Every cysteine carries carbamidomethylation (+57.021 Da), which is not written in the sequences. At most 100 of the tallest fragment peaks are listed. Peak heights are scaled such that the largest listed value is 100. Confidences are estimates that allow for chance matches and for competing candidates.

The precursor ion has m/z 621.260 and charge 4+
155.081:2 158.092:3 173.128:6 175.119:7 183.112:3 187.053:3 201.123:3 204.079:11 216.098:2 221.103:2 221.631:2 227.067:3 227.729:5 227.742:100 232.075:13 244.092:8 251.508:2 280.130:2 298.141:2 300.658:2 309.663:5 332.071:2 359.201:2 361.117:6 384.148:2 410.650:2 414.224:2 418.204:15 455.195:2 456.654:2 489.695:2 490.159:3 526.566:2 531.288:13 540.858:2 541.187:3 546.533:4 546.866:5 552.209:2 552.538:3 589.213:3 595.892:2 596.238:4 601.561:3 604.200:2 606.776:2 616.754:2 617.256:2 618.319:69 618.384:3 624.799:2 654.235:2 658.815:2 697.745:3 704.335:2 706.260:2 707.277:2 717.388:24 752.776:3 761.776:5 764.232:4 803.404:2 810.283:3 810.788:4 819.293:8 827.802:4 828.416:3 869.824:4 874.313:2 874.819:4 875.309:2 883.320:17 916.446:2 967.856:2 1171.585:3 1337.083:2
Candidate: CAEENCFMHQSQDQVSLNER
Assignment confidence: 0.99
Close rivals: -
Theoretical neutral mass: 2481.0107 Da
Neutral mass: 2481.011 Da
Residues whose order the peaks leave open: C1-A2, F7-Q10, N18-E19
Peak assignments: [(618.319, "y5"), (717.388, "y6"), (883.320, "b14++"), (418.204, "y3"), (531.288, "y4"), (232.075, "b2"), (204.079, "a2"), (244.092, "internal EN"), (819.293, "b13++"), (175.119, "y1"), (361.117, "b3"), (173.128, "internal SL-CO"), (761.776, "b12++"), (309.663, "y5++"), (874.819, "b14-H2O++ isotope"), (764.232, "b6"), (810.788, "b13-H2O++ isotope"), (752.776, "b12-H2O++"), (183.112, "internal SL-H2O"), (828.416, "y7-NH3"), (201.123, "internal SL"), (697.745, "b11++"), (158.092, "y1-NH3"), (810.283, "b13-H2O++"), (490.159, "b4"), (216.098, "internal QS"), (874.313, "b14-H2O++"), (654.235, "b10++"), (616.754, "precursor-H2O++++"), (967.856, "b16-NH3++"), (300.658, "y5-H2O++"), (604.200, "b5"), (359.201, "y6++"), (414.224, "y7-H2O++")]

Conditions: The proteins underwent trypsin digestion. MS/MS fragmentation: HCD.